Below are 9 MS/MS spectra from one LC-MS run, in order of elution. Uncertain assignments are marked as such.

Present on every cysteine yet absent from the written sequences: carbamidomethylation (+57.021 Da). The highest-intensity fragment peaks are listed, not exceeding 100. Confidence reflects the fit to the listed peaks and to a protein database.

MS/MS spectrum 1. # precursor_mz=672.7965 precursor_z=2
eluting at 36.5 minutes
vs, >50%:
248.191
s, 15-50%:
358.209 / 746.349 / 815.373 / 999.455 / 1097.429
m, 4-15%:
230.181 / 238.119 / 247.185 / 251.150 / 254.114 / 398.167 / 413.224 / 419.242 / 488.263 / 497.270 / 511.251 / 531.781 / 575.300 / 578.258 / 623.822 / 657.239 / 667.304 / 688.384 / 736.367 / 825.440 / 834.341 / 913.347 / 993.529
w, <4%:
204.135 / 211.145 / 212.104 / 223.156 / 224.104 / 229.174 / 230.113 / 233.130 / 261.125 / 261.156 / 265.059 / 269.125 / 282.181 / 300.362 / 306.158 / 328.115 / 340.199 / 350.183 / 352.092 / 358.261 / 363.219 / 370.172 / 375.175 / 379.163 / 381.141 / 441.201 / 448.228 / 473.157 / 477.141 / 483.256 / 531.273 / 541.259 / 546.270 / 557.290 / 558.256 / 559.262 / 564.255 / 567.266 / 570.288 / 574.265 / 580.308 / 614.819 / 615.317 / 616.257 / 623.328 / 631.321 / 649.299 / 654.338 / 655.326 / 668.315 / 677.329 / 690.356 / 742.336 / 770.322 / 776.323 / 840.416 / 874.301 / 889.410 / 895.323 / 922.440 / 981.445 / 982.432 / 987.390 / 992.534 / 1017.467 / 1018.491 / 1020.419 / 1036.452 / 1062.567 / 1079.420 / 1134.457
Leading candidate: LPNGEPS[Phospho]PDPGGK [99%]
Chemical formula: C54H86N15O23P; Matched intensity: 16%; Neutral mass: 1343.578 Da; Residues the ladder does not order: G4-E5, P6-S7, P8-D9, G12-K13
Peak annotations:
| m/z | ion |
|---|---|
| 204.135 | y2 |
| 211.145 | b2 |
| 261.156 | y3 |
| 340.199 | y4-H2O |
| 358.209 | y4 |
| 483.256 | a5 |
| 511.251 | b5 |
| 567.266 | y12-H3PO4^2 |
| 570.288 | y6 |
| 616.257 | y12^2 |
| 677.329 | b7-H3PO4 |
| 736.367 | y8-H3PO4 |
| 834.341 | y8 |
| 889.410 | b9-H3PO4 |
| 922.440 | y10-H3PO4 |
| 987.390 | b9 |
| 1020.419 | y10 |
| 1134.457 | y11 |

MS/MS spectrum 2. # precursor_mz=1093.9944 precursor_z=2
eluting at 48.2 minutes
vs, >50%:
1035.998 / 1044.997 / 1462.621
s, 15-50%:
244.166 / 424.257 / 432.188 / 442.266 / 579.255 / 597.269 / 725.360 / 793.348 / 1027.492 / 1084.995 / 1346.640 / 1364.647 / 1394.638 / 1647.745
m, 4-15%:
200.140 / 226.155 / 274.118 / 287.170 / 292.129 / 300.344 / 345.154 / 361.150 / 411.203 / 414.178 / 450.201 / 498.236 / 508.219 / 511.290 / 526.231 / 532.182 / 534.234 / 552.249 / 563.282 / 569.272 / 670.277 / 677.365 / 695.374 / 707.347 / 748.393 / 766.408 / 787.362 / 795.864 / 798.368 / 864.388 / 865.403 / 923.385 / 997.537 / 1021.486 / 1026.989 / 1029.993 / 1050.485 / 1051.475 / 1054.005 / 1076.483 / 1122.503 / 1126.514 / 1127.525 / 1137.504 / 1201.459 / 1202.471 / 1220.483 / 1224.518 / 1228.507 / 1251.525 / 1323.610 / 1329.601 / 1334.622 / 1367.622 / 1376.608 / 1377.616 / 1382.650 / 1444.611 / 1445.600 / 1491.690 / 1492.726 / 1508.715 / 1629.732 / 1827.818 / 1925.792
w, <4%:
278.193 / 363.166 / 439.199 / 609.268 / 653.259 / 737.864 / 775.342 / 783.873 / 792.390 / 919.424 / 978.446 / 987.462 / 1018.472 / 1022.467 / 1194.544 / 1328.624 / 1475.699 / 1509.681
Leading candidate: FSGFSAKPNNSGEAPSS[Phospho]PTPK [95%]
Chemical formula: C92H140N25O35P; Matched intensity: 57%; Neutral mass: 2185.974 Da; Residues the ladder does not order: F1-G3, P8-N9, N10-S11, P18-T19, P20-K21
Peak annotations:
| m/z | ion |
|---|---|
| 200.140 | int(AK) |
| 226.155 | y2-H2O |
| 244.166 | y2 |
| 274.118 | b3-H2O |
| 287.170 | int(SAK) |
| 292.129 | b3 |
| 363.166 | int(GFSA) |
| 411.203 | a4 |
| 424.257 | y4-H2O |
| 439.199 | b4 |
| 442.266 | y4 |
| 498.236 | a5 |
| 508.219 | b5-H2O |
| 511.290 | y5-H3PO4 |
| 526.231 | b5 |
| 569.272 | b11^2 |
| 579.255 | b6-H2O |
| 597.269 | b6 |
| 609.268 | y5 |
| 695.374 | y7-H3PO4 |
| 707.347 | b7-H2O |
| 725.360 | b7 |
| 766.408 | y8-H3PO4 |
| 775.342 | y7-H2O |
| 793.348 | y7 |
| 795.864 | y15^2 |
| 864.388 | y8 |
| 919.424 | b9-NH3 |
| 1044.997 | prec-H3PO4^2 |
| 1084.995 | prec-H2O^2 |
| 1194.544 | b12 |
| 1251.525 | y12 |
| 1323.610 | b13 |
| 1364.647 | y14-H3PO4 |
| 1377.616 | b14-NH3 |
| 1394.638 | b14 |
| 1444.611 | y14-H2O |
| 1445.600 | y14-NH3 |
| 1462.621 | y14 |
| 1491.690 | b15 |
| 1492.726 | y15-H3PO4 |
| 1647.745 | b17-H3PO4 |
| 1925.792 | b19-H2O |

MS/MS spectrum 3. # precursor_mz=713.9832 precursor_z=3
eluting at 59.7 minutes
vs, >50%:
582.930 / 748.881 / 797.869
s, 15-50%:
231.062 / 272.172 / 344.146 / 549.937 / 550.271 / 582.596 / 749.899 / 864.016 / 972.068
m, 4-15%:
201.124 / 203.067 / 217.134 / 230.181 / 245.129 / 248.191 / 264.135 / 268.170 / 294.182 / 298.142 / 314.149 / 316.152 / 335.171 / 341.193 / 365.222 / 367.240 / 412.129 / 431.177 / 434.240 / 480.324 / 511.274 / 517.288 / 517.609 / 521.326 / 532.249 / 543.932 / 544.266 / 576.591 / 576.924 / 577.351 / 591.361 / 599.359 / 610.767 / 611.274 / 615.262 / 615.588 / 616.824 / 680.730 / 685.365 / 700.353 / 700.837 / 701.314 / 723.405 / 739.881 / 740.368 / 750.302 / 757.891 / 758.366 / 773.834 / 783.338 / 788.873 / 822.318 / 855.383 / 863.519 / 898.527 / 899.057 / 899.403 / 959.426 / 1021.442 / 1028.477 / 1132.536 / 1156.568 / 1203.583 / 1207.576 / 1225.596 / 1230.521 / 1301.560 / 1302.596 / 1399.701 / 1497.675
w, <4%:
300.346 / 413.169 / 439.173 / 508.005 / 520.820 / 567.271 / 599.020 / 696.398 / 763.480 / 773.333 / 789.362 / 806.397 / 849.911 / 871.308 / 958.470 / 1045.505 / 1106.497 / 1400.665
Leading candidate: DDLSDPPVASSCISEKS[Phospho]PR [98%]
Chemical formula: C84H139N24O37PS; Matched intensity: 37%; Neutral mass: 2138.928 Da; Residues the ladder does not order: P7-V8, S10-I13, S14-E15, P18-R19
Peak annotations:
| m/z | ion |
|---|---|
| 203.067 | a2 |
| 231.062 | b2 |
| 272.172 | y2 |
| 294.182 | int(PPV) |
| 316.152 | a3 |
| 341.193 | y3-H3PO4 |
| 344.146 | b3 |
| 365.222 | int(PPVA) |
| 413.169 | b4-H2O |
| 431.177 | b4 |
| 439.173 | y3 |
| 567.271 | y4 |
| 685.365 | y6-H3PO4 |
| 700.353 | y13-H3PO4^2 |
| 748.881 | y14-H3PO4^2 |
| 783.338 | y6 |
| 788.873 | y14-H2O^2 |
| 789.362 | y14-NH3^2 |
| 797.869 | y14^2 |
| 806.397 | y15-H3PO4^2 |
| 849.911 | y16-H3PO4^2 |
| 855.383 | y15^2 |
| 958.470 | y8-H3PO4 |
| 1045.505 | y9-H3PO4 |
| 1132.536 | y10-H3PO4 |
| 1203.583 | y11-H3PO4 |
| 1230.521 | y10 |
| 1301.560 | y11 |
| 1399.701 | y13-H3PO4 |
| 1497.675 | y13 |

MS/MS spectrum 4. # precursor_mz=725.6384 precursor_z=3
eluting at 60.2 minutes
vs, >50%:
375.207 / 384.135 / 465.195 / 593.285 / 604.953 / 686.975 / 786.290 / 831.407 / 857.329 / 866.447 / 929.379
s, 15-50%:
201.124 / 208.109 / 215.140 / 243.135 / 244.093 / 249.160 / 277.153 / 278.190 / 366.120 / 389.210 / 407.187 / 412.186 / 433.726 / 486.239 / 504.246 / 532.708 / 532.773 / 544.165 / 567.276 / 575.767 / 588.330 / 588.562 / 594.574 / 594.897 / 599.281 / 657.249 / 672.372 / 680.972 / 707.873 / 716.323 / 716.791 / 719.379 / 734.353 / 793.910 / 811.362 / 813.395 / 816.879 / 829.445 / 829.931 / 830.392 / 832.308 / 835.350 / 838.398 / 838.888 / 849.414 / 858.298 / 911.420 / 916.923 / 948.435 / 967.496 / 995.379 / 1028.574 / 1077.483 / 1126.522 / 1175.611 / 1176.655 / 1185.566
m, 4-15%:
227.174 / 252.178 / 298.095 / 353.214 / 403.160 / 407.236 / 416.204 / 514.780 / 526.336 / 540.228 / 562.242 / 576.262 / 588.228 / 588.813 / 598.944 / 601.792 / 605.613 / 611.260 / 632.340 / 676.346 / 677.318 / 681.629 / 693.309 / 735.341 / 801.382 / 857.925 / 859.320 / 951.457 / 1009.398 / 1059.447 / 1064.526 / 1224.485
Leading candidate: DMHCLEASS[Phospho]PTFSKEPMK [75%]; DMHCLEAS[Phospho]SPTFSKEPMK [25%]
Localization is not certain.
Neutral mass: 2173.893 Da
Peak annotations for the leading candidate:
| m/z | ion |
|---|---|
| 366.120 | b3-H2O |
| 375.207 | y3 |
| 384.135 | b3 |
| 433.726 | y7^2 |
| 486.239 | y4-H2O |
| 504.246 | y4 |
| 532.773 | y9^2 |
| 540.228 | int(HCLE) |
| 544.165 | b4 |
| 632.340 | y5 |
| 657.249 | b5 |
| 719.379 | y6 |
| 786.290 | b6 |
| 849.414 | y7-NH3 |
| 857.329 | b7 |
| 866.447 | y7 |
| 967.496 | y8 |

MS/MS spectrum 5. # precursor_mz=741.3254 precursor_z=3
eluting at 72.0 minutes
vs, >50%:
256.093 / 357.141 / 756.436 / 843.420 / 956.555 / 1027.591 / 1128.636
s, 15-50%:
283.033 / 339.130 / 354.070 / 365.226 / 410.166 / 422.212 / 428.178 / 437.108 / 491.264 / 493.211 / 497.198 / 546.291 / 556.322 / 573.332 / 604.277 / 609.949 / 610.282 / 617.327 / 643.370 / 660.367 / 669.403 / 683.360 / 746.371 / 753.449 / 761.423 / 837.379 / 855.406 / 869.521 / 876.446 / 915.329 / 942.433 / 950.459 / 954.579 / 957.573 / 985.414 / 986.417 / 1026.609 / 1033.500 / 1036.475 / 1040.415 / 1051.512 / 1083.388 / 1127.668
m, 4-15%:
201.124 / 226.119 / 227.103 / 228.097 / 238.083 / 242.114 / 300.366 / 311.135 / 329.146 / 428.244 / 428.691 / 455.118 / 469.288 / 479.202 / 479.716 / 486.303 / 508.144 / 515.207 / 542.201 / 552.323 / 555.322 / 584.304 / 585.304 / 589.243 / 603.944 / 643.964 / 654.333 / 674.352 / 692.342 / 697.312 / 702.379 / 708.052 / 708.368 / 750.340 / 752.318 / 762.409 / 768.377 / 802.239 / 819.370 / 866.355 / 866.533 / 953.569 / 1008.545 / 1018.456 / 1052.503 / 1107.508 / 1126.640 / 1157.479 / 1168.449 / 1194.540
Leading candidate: TRS[Phospho]M[Oxidation]DDLLSACDTSSPLTR [55%]; T[Phospho]RSM[Oxidation]DDLLSACDTSSPLTR [35%]
Localization is not certain.
Neutral mass: 2220.954 Da
Peak annotations for the leading candidate:
| m/z | ion |
|---|---|
| 486.303 | y4 |
| 555.322 | y5-H2O |
| 573.332 | y5 |
| 589.243 | b5-H3PO4 |
| 660.367 | y6 |
| 761.423 | y7 |
| 768.377 | y14^2 |
| 802.239 | b6 |
| 876.446 | y8 |
| 915.329 | b7 |
| 1018.456 | y9-H2O |
| 1036.475 | y9 |
| 1107.508 | y10 |
| 1194.540 | y11 |

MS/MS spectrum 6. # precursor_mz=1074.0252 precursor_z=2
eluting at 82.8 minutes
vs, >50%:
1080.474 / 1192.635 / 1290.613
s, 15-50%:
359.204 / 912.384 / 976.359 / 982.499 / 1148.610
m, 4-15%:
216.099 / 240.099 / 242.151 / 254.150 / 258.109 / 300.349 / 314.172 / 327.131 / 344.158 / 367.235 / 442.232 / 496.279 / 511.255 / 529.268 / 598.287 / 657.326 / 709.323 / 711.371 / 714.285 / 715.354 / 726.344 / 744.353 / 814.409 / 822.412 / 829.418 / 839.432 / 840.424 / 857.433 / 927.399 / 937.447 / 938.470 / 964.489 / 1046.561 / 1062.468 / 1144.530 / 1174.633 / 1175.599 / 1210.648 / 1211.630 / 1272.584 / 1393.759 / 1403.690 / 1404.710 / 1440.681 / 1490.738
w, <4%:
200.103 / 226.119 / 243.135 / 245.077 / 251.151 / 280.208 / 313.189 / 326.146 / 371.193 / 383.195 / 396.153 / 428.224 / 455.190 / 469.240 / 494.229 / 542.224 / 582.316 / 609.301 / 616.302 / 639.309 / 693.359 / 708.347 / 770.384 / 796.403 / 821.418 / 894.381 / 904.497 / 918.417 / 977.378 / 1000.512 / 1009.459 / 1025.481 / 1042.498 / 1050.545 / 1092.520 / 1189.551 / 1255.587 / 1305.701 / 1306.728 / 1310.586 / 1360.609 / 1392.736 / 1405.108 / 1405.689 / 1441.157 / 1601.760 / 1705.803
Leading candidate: ALEQSQSLPLPAPTSTS[Phospho]PSR [95%]
Chemical formula: C88H148N25O35P; Matched intensity: 62%; Neutral mass: 2146.036 Da; Residues the ladder does not order: A1-E3, P9-L10, P11-A12, P13-T14, S15-S17, P18-R20
Peak annotations:
| m/z | ion |
|---|---|
| 216.099 | int(QS) |
| 240.099 | int(EQ-H2O) |
| 243.135 | int(LE) |
| 258.109 | int(EQ) |
| 314.172 | b3 |
| 326.146 | int(QSQ-H2O) |
| 344.158 | int(QSQ) |
| 359.204 | y3 |
| 371.193 | int(LEQ) |
| 428.224 | y4-H3PO4 |
| 442.232 | b4 |
| 511.255 | b5-H2O |
| 529.268 | b5 |
| 616.302 | y6-H3PO4 |
| 639.309 | b6-H2O |
| 657.326 | b6 |
| 714.285 | y6 |
| 726.344 | b7-H2O |
| 744.353 | b7 |
| 814.409 | y8-H3PO4 |
| 839.432 | b8-H2O |
| 840.424 | b8-NH3 |
| 857.433 | b8 |
| 894.381 | y8-H2O |
| 912.384 | y8 |
| 982.499 | y10-H3PO4 |
| 1050.545 | b10-NH3 |
| 1062.468 | y10-H2O |
| 1080.474 | y10 |
| 1192.635 | y12-H3PO4 |
| 1272.584 | y12-H2O |
| 1290.613 | y12 |
| 1305.701 | y13-H3PO4 |
| 1392.736 | y14-H3PO4 |
| 1403.690 | y13 |
| 1490.738 | y14 |
| 1601.760 | y15-NH3 |
| 1705.803 | y16 |

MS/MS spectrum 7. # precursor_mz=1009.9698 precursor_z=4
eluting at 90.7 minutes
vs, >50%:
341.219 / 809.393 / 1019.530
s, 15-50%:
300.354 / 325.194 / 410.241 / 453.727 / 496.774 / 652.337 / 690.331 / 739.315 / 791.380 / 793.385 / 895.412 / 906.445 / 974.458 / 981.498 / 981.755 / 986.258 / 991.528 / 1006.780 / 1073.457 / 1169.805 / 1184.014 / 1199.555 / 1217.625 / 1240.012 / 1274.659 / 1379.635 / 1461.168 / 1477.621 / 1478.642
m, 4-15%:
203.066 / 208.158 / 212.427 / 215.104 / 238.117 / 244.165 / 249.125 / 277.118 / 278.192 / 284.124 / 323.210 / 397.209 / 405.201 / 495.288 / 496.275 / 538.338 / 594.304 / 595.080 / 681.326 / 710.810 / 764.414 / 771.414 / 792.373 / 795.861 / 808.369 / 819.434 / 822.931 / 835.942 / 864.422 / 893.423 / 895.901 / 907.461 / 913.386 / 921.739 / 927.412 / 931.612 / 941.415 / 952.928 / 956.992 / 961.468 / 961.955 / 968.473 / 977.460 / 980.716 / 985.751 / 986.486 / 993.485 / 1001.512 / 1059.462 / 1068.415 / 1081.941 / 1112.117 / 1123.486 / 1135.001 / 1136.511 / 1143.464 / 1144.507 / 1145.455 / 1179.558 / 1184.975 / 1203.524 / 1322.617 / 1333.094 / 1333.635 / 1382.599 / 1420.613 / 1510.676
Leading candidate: LSQQHSQPLPTGPGLEGFEEDGAALGPEAGEEGDKS[Phospho]PPK [99%]
Chemical formula: C170H263N46O66P; Matched intensity: 58%; Neutral mass: 4035.850 Da; Residues the ladder does not order: L1-H5, P13-L15, G22-A24, P27-A29, G30-E32, G33-S36, P38-K39
Peak annotations:
| m/z | ion |
|---|---|
| 244.165 | y2 |
| 249.125 | int(FE-CO) |
| 277.118 | int(FE) |
| 284.124 | int(GPE) |
| 323.210 | y3-H2O |
| 341.219 | y3 |
| 397.209 | int(PGLE) |
| 405.201 | b7^2 |
| 410.241 | y4-H3PO4 |
| 453.727 | b8^2 |
| 538.338 | y5-H3PO4 |
| 594.304 | b5 |
| 681.326 | b6 |
| 690.331 | y14-H3PO4^2 |
| 710.810 | y13^2 |
| 739.315 | y14^2 |
| 771.414 | b15^2 |
| 791.380 | b7-H2O |
| 792.373 | b7-NH3 |
| 795.861 | y15^2 |
| 808.369 | y7 |
| 809.393 | b7 |
| 835.942 | b16^2 |
| 864.422 | b17^2 |
| 895.412 | y18^2 |
| 906.445 | b8 |
| 921.739 | y27^3 |
| 952.928 | y19^2 |
| 968.473 | y9-H3PO4 |
| 993.485 | b19-H2O^2 |
| 1001.512 | b9-H2O |
| 1006.780 | y30^3 |
| 1019.530 | b9 |
| 1073.457 | y21-NH3^2 |
| 1081.941 | y21^2 |
| 1123.486 | y10 |
| 1135.001 | y23-H3PO4^2 |
| 1144.507 | b22-NH3^2 |
| 1179.558 | b23-H2O^2 |
| 1184.014 | y23^2 |
| 1199.555 | y24-H3PO4^2 |
| 1217.625 | b11 |
| 1240.012 | y24-NH3^2 |
| 1274.659 | b12 |
| 1322.617 | y13-H3PO4 |
| 1333.094 | y27-H3PO4^2 |
| 1379.635 | y14-H3PO4 |
| 1420.613 | y13 |
| 1461.168 | y29^2 |
| 1477.621 | y14 |

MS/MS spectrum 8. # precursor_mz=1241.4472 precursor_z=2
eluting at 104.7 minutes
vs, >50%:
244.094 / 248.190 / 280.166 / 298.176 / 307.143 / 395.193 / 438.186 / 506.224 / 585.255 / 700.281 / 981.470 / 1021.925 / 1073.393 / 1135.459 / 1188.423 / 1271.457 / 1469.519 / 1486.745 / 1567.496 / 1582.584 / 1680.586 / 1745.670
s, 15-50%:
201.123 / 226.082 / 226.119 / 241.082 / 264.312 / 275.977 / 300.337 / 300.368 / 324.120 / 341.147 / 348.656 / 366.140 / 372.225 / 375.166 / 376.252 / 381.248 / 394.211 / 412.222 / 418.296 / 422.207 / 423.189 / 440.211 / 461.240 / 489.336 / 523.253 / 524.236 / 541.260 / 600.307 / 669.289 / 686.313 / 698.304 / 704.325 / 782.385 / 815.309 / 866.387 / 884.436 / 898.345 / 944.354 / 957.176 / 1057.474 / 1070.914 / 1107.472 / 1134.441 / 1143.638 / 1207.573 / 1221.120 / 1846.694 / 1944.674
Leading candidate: QDPVTYIS[Phospho]ET[Phospho]DEEDDFMCK [99%]
Chemical formula: C97H146N22O46P2S2; Matched intensity: 48%; Neutral mass: 2480.880 Da; Residues the ladder does not order: Q1-D2, I7-T10, C18-K19
Peak annotations:
| m/z | ion |
|---|---|
| 201.123 | int(VT) |
| 226.082 | b2-H2O |
| 244.094 | b2 |
| 280.166 | int(PVT-H2O) |
| 298.176 | int(PVT) |
| 307.143 | y2 |
| 324.120 | b3-NH3 |
| 341.147 | b3 |
| 412.222 | a4 |
| 422.207 | b4-H2O |
| 423.189 | b4-NH3 |
| 438.186 | y3 |
| 440.211 | b4 |
| 461.240 | int(PVTY) |
| 523.253 | b5-H2O |
| 524.236 | b5-NH3 |
| 541.260 | b5 |
| 585.255 | y4 |
| 686.313 | b6-H2O |
| 700.281 | y5 |
| 704.325 | b6 |
| 815.309 | y6 |
| 944.354 | y7 |
| 1070.914 | y17-H3PO4^2 |
| 1073.393 | y8 |
| 1188.423 | y9 |
| 1271.457 | y10-H3PO4 |
| 1567.496 | y12-H3PO4 |
| 1680.586 | y13-H3PO4 |

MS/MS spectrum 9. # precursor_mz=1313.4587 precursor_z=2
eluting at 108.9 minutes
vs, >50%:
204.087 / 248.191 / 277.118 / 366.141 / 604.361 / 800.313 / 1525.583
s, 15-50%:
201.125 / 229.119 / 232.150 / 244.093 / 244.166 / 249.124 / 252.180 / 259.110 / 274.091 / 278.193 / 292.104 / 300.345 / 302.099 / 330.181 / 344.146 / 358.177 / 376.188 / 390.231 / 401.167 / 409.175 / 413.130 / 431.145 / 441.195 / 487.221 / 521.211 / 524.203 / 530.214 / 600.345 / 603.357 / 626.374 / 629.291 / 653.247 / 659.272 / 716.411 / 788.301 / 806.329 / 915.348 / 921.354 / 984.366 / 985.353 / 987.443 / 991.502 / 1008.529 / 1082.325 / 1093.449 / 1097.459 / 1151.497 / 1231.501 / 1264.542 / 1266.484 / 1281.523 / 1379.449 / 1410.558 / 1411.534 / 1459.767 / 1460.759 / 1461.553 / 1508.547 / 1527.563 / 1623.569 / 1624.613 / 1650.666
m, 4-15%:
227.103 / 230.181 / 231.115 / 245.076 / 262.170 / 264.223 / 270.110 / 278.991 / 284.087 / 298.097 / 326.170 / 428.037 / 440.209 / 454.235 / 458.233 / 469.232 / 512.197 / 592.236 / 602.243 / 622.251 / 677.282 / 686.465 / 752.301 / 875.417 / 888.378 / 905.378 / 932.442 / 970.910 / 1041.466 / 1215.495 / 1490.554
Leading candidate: EFVEDGEVDES[Phospho]DIS[Phospho]DFEDM[Oxidation]DK [99%]
Chemical formula: C102H150N22O53P2S; Matched intensity: 31%; Neutral mass: 2624.903 Da; Residues the ladder does not order: E1-F2, E4-G6, D9-I13, M19-K21
Peak annotations:
| m/z | ion |
|---|---|
| 249.124 | a2 |
| 259.110 | b2-H2O |
| 277.118 | b2 |
| 284.087 | int(EDG-H2O) |
| 302.099 | int(EDG) |
| 344.146 | int(VED) |
| 358.177 | b3-H2O |
| 376.188 | b3 |
| 401.167 | int(VEDG) |
| 409.175 | y3 |
| 431.145 | int(EDGE) |
| 487.221 | b4-H2O |
| 524.203 | y4 |
| 602.243 | b5-H2O |
| 653.247 | y5 |
| 659.272 | b6-H2O |
| 677.282 | b6 |
| 788.301 | b7-H2O |
| 800.313 | y6 |
| 806.329 | b7 |
| 905.378 | b8 |
| 915.348 | y7 |
| 984.366 | y8-H3PO4 |
| 1082.325 | y8 |
| 1097.459 | y9-H3PO4 |
| 1379.449 | y11-H3PO4 |
| 1623.569 | y13-H3PO4 |

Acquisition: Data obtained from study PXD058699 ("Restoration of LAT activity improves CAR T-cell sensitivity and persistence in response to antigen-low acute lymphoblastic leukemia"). The sample derives from Homo sapiens. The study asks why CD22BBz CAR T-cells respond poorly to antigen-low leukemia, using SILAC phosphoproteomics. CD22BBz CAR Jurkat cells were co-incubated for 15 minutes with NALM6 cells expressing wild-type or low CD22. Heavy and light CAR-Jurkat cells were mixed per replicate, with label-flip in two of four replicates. Sample details: strain: Jurkat (CD22BBz CAR clone) co-incubated with NALM6; material: cells; time: 15 min co-incubation; extract: phosphopeptides (TiO2 and Fe-NTA enrichment); fraction: high pH fraction 6. Protease used: trypsin. Instrument: Q Exactive HF-X, HCD.